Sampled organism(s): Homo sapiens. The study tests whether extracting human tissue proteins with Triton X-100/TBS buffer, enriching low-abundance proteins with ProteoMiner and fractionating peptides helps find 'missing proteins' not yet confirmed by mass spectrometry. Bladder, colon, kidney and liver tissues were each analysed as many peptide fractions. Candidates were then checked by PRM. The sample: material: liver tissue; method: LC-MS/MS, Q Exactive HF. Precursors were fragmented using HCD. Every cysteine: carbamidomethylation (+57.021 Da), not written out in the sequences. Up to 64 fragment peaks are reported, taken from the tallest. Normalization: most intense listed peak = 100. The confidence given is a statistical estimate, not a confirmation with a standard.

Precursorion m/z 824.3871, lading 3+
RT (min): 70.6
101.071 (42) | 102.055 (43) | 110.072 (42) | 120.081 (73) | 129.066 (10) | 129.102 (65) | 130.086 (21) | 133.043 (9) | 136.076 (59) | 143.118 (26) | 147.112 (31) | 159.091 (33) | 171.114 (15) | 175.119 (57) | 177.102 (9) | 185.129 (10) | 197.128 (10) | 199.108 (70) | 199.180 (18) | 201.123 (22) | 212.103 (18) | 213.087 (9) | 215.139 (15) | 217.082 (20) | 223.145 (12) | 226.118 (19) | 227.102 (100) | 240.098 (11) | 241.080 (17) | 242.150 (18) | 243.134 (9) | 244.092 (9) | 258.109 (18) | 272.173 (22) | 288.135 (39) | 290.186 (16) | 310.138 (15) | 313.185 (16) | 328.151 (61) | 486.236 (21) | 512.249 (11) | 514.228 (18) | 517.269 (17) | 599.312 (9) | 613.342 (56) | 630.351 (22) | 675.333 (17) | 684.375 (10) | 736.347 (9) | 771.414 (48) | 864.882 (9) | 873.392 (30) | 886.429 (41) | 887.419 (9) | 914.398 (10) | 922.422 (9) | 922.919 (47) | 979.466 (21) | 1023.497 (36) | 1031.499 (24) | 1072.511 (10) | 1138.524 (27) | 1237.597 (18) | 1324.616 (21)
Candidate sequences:
- PETWIVCNFSVDHDSAPLNNR [99%]
Modifications: only the fixed ones
Chemical formula: C107H159N31O35S
Protein: Ceramide transfer protein (CERT1, Q9Y5P4)
Annotated peaks: y1 at 175.119, y5 at 613.342, y6 at 684.375, y7 at 771.414, y9 at 1023.497, y9²⁺ at 512.249, y10 at 1138.524, y11 at 1237.597, y12 at 1324.616, y13²⁺ at 736.347, y15²⁺ at 873.392, y16²⁺ at 922.919, y17²⁺ at 979.466, y18²⁺ at 1072.511, b2 at 227.102, b3 at 328.151, b4 at 514.228, b7 at 886.429, y15-NH3²⁺ at 864.882, y16-NH3²⁺ at 914.398, b3-H2O at 310.138, a2 at 199.108, a4 at 486.236, int(TW) at 288.135, E immonium at 102.055, H immonium at 110.072, F immonium at 120.081, C(cam) immonium at 133.043, W immonium at 159.091